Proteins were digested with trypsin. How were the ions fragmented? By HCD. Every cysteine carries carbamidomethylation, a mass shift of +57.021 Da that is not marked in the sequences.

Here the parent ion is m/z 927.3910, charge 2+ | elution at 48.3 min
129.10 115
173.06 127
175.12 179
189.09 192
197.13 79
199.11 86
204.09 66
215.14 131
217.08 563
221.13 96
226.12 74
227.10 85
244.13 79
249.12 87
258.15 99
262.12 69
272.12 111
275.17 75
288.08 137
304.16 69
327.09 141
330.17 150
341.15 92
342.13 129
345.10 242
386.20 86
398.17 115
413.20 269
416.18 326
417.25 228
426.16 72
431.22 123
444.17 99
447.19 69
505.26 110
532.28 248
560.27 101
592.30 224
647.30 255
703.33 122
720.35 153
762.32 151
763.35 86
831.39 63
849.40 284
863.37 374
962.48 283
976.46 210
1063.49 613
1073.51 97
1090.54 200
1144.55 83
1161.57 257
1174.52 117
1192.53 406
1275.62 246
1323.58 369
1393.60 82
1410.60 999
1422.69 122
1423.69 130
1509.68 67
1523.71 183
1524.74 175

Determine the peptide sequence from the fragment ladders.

Neutral mass 1852.767 Da (precursor m/z 927.3910, 2+).

Starting from water plus a proton (19.018), the y series reads from the C-terminus:
y1 175.12: +156.10 = R
y2 304.16: +129.04 = E
y3 417.25: +113.09 = L/I
y4 532.28: +115.03 = D
y5 647.30: +115.02 = D
y6 762.32: +115.02 = D
y7 863.37: +101.05 = T
y8 976.46: +113.09 = L/I
y9 1063.49: +87.03 = S
y10 1192.53: +129.04 = E
y11 1323.58: +131.05 = M
y12 1410.60: +87.02 = S
y13 1509.68: +99.08 = V
Whole peptide (MH+) minus the last y ion: 344.09 = a stretch that the mass alone does not identify

b ions, from the N-terminus, starting at a proton (1.007):
b2 173.06: +172.05 = maybe D + G; order not shown
b3 288.08: +115.02 = D
b4 345.10: +57.02 = G
b5 444.17: +99.07 = V

What the steps support is [gap 172.05]DGVSMESLTDDDLER; they leave the rest open. Each L may be isoleucine.

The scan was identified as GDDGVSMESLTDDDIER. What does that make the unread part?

- GD: calculated 172.048, observed 172.05
Calculated mass 1852.763 Da; observed 1852.767 Da.

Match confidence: 99%
Fragment assignments: y1 +R at 175.12; y2 +E at 304.16; y3 +I at 417.25; y4 +D at 532.28; y5 +D at 647.30; y6 +D at 762.32; y7 +T at 863.37; y8 +L at 976.46; y9 +S at 1063.49; y10 +E at 1192.53; y11 +M at 1323.58; y12 +S at 1410.60; y13 +V at 1509.68; b2 +GD at 173.06; b3 +D at 288.08; b4 +G at 345.10; b5 +V at 444.17; y10-H2O at 1174.52; b4-H2O at 327.09; b5-H2O at 426.16; a5 at 416.18; int LT-H2O at 197.13; int LT at 215.14; int GVS-H2O at 226.12; int GVS at 244.13; int DGV at 272.12; int VSME at 447.19
Likely also present: SEITFNAQLEQSTEQK, charge 2, m/z 926.95; its peaks: b2 at 217.08; y2 at 275.17; b3 at 330.17; b4 at 431.22; y4 at 505.26; y5 at 592.30; y6 at 720.35; y7 at 849.40; y8 at 962.48; y9 at 1090.54; y10 at 1161.57; y11 at 1275.62; y12 at 1422.69